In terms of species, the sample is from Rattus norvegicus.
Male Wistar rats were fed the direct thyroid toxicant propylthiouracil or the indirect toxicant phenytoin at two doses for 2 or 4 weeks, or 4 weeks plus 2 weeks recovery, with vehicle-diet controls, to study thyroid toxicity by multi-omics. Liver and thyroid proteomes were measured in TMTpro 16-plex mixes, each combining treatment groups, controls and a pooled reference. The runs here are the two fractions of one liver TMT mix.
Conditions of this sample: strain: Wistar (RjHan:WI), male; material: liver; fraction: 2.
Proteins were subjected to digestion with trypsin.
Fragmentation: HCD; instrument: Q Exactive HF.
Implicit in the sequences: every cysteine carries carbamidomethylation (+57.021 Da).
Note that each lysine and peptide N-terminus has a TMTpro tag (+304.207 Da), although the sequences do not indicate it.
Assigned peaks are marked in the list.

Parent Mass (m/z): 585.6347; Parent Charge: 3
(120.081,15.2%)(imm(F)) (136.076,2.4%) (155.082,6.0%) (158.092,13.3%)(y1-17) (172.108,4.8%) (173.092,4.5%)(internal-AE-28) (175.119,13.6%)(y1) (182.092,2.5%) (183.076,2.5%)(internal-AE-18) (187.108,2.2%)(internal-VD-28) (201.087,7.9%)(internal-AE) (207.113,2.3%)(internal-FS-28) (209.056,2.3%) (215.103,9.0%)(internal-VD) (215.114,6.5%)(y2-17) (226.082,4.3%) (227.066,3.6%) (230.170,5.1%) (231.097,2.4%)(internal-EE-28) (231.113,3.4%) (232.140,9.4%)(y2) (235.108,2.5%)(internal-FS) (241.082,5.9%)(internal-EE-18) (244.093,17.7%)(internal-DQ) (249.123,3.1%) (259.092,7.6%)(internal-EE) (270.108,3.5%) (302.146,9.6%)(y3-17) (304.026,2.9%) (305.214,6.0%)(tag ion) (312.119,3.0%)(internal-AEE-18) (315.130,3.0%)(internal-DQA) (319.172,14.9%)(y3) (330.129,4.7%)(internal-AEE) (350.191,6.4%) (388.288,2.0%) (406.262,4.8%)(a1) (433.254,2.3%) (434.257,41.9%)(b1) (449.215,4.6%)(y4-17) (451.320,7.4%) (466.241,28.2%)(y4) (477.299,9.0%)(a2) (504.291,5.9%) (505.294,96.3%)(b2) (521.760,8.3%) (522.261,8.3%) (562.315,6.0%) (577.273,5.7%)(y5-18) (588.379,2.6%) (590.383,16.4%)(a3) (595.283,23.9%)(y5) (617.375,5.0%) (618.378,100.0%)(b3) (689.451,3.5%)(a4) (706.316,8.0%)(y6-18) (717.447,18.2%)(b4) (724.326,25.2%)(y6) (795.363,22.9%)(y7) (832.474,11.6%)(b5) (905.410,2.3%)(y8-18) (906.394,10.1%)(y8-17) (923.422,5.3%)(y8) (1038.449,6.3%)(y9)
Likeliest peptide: EALVDQAEEFSGR, probability 0.99
Formula: C69[13C]7H120N18[15N]2O27
Calculated mass: 1753.8807 Da
Cleavages seen: 12 of 12
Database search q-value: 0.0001
Measured neutral mass: 1753.882 Da